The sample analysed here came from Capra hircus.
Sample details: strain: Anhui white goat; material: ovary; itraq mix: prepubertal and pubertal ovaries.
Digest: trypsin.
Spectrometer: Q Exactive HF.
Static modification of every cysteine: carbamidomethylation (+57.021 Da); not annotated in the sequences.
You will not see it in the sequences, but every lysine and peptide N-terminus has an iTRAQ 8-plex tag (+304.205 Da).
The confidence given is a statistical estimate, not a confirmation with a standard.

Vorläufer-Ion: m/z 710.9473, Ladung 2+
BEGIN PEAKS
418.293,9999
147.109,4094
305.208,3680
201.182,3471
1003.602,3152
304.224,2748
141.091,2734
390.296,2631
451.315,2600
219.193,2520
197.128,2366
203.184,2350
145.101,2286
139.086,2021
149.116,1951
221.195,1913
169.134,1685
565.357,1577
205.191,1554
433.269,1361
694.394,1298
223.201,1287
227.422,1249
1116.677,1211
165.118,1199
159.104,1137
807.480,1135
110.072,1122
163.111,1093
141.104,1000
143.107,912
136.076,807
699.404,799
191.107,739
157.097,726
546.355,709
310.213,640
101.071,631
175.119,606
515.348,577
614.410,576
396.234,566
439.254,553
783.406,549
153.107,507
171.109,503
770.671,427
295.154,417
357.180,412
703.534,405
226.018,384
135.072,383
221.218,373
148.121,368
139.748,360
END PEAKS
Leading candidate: LPVIENK 98%
PTMs: only the fixed ones | Molecular formula: C51[13C]14H113N15[15N]2O17 | Theoretical neutral mass: 1419.8911 Da | Cleavages seen: 6 of 6 | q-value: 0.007 | Protein: Plasminogen (PLG, A0A452E7A0) | Precursor neutral mass: 1419.880 Da
Annotated peaks:
BEGIN PEAKS
418.293,9999 b1
147.109,4094 unassigned
305.208,3680 cleaved tag
201.182,3471 unassigned
1003.602,3152 y6
304.224,2748 unassigned
141.091,2734 unassigned
390.296,2631 a1
451.315,2600 y1
219.193,2520 unassigned
197.128,2366 unassigned
203.184,2350 unassigned
145.101,2286 unassigned
139.086,2021 unassigned
149.116,1951 unassigned
221.195,1913 unassigned
169.134,1685 unassigned
565.357,1577 y2
205.191,1554 unassigned
433.269,1361 unassigned
694.394,1298 y3
223.201,1287 unassigned
227.422,1249 unassigned
1116.677,1211 unassigned
165.118,1199 unassigned
159.104,1137 unassigned
807.480,1135 y4
110.072,1122 unassigned
163.111,1093 unassigned
141.104,1000 unassigned
143.107,912 unassigned
136.076,807 unassigned
699.404,799 unassigned
191.107,739 unassigned
157.097,726 unassigned
546.355,709 unassigned
310.213,640 unassigned
101.071,631 unassigned
175.119,606 unassigned
515.348,577 b2
614.410,576 b3
396.234,566 unassigned
439.254,553 internal PVIE
783.406,549 unassigned
153.107,507 unassigned
171.109,503 unassigned
770.671,427 unassigned
295.154,417 unassigned
357.180,412 unassigned
703.534,405 unassigned
226.018,384 unassigned
135.072,383 unassigned
221.218,373 unassigned
148.121,368 unassigned
139.748,360 unassigned
END PEAKS